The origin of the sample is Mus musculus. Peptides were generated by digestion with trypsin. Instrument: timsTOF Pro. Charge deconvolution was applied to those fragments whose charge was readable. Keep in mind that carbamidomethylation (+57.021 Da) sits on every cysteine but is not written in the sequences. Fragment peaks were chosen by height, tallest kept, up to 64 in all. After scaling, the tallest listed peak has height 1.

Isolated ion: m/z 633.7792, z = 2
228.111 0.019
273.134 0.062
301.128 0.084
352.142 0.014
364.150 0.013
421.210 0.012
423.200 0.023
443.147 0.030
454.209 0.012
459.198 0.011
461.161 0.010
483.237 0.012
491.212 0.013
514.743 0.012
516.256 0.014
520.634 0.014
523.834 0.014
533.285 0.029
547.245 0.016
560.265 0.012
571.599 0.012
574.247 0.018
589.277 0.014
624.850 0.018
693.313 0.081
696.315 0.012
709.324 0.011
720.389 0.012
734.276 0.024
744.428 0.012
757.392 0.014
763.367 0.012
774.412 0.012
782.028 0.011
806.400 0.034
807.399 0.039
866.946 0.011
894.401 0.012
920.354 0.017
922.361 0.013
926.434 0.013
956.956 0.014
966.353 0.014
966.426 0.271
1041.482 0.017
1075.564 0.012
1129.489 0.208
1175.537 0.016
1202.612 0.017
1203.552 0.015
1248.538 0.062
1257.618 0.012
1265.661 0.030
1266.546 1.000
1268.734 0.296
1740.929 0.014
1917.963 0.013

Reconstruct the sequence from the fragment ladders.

The precursor m/z of 633.7792 at charge 2+ translates to a neutral mass of 1265.544 Da.

Beginning at water plus a proton (19.018), read the y ions from the C-terminus:
y? 533.285: +514.267 = an unread stretch
y? 693.313: +160.028 = C(+57.02)
y? 806.400: +113.087 = L/I
y? 966.426: +160.026 = C(+57.02)
y? 1129.489: +163.063 = Y
From the final y ion to the full peptide (MH+): 137.06 = H

Beginning at a proton (1.007), read the b ions from the N-terminus:
b2 301.128: +300.121 = a gap that may be H + Y, or N + W (this step gives no order)
b3 461.161: +160.033 = C(+57.02)
b4 574.247: +113.086 = L/I
b5 734.276: +160.029 = C(+57.02)
b6 920.354: +186.078 = W
From the last b ion to the whole peptide (MH+, less water): 328.19 = an unread stretch

Partial sequence: HYCLCW{328.19}. Leu and Ile weigh the same, so both are written L.

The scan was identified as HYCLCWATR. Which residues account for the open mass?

- ATR: calculated 328.186, observed 328.19
Calculated mass 1265.543 Da; observed 1265.544 Da.

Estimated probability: 0.99
Peak annotations: 533.285 is y4, 693.313 is y5, 806.400 is y6, 966.426 is y7, 1129.489 is y8, 301.128 is b2, 461.161 is b3, 574.247 is b4, 734.276 is b5, 920.354 is b6, 516.256 is y4-NH3, 443.147 is b3-H2O, 273.134 is a2, 1266.546 is prec